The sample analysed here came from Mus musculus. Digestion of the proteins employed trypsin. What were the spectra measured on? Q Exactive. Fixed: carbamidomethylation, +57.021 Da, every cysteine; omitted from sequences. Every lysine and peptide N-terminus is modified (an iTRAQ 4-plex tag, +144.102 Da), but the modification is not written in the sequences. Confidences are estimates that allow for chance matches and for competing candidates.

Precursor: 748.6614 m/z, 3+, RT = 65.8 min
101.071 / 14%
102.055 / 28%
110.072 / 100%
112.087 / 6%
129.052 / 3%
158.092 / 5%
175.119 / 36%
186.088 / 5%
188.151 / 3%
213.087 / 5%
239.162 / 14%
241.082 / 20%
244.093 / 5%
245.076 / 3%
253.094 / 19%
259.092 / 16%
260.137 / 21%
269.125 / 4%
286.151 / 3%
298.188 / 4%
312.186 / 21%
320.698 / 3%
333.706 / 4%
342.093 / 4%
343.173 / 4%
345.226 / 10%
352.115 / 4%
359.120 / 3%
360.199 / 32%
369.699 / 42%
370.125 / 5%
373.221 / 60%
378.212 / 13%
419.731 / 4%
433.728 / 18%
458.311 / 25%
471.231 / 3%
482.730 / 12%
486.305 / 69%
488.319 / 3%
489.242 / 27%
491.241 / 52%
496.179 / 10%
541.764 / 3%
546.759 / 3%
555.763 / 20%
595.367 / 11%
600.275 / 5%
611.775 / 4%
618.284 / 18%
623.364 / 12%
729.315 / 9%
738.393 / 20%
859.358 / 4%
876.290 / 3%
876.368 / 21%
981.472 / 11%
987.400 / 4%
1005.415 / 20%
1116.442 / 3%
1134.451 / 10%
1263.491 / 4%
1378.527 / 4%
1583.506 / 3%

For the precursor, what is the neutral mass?
The neutral mass is 2242.962 Da, from (m/z − 1.00728) × 3.

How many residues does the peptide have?
Peptide length = 17 residues.

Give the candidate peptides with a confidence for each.
1) DLIHDQDEEEEEEEGQR (99%)

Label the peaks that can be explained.
Imm-Q (101.071) | Imm-E (102.055) | Imm-H (110.072) | Imm-R-NH3 (112.087) | y1-NH3 (158.092) | y1 (175.119) | internal GQ (186.088) | internal EE-H2O (241.082) | internal DQ (244.093) | internal DE (245.076) | internal HD (253.094) | internal EE (259.092) | b1 (260.137) | y2-NH3 (286.151) | b4^2+ (312.186) | y3-NH3 (343.173) | a2 (345.226) | internal DQD (359.120) | y3 (360.199) | b5^2+ (369.699) | b2 (373.221) | b6^2+ (433.728) | a3 (458.311) | y4-H2O (471.231) | b7-NH3^2+ (482.730) | b3 (486.305) | y4 (489.242) | b7^2+ (491.241) | internal HDQD (496.179) | b8-H2O^2+ (546.759) | b8^2+ (555.763) | a4 (595.367) | y5-H2O (600.275) | b9-NH3^2+ (611.775) | y5 (618.284) | b4 (623.364) | y6-H2O (729.315) | b5 (738.393) | y7 (876.368) | b7 (981.472) | y8-H2O (987.400) | y8 (1005.415) | y9-H2O (1116.442) | y9 (1134.451) | y10 (1263.491) | y11 (1378.527)

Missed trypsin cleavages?
No site was missed.

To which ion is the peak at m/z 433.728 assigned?
The peak at m/z 433.728 is assigned to b6^2+, which represents the first 6 residues (DLIHDQ), charge 2+.

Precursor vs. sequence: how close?
By calculation the m/z is 748.6601, which means an error of +1.8 ppm.

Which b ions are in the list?
b1, b2, b3, b4, b5, b6, b7 and b8.